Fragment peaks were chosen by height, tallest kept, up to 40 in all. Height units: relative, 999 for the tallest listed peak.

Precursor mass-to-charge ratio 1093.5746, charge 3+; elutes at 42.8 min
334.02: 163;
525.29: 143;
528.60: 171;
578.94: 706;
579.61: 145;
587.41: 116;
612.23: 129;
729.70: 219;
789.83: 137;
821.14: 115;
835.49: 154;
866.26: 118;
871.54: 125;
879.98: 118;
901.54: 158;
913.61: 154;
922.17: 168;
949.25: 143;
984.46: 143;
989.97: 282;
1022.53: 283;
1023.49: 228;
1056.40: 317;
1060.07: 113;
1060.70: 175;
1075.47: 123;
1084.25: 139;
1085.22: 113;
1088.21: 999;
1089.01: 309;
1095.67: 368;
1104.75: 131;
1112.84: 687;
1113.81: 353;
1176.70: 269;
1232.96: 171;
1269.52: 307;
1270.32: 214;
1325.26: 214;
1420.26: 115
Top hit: LTVQTAQGQKGPQVTAVNSVDTSTAEAAPPRR
ID confidence: 0.90
Also possible: nothing close
Mods: none | Formula: C137H232N44O49 | Calculated monoisotopic mass: 3277.7015 Da | Explained intensity: 39% | Bonds covered: 9 of 31 | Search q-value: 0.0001 | Order taken from the database: L1-T2, V3-Q7, G8-Q9, K10-G11, P12-V14, A16-N18, S19-D21, T22-A28, P29-R32
Labelled peaks:
525.29 → y4
528.60 → b10^2 or y10^2
578.94 → y11^2
729.70 → y14^2
871.54 → y17^2
922.17 → y18^2
1022.53 → y30^3
1084.25 → y21^2
1095.67 → b11-17
1112.84 → y22^2 or b22^2
1176.70 → y23^2
1269.52 → y25^2

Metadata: Taxon: Methylorubrum extorquens PA1. Sample details: strain: PA1; material: bacterial cells; setting: in planta (Arabidopsis thaliana phyllosphere). Proteins were digested with trypsin. How were the spectra acquired? On Orbitrap Fusion, using HCD. MS2 resolution: low (0.5 m/z tolerance).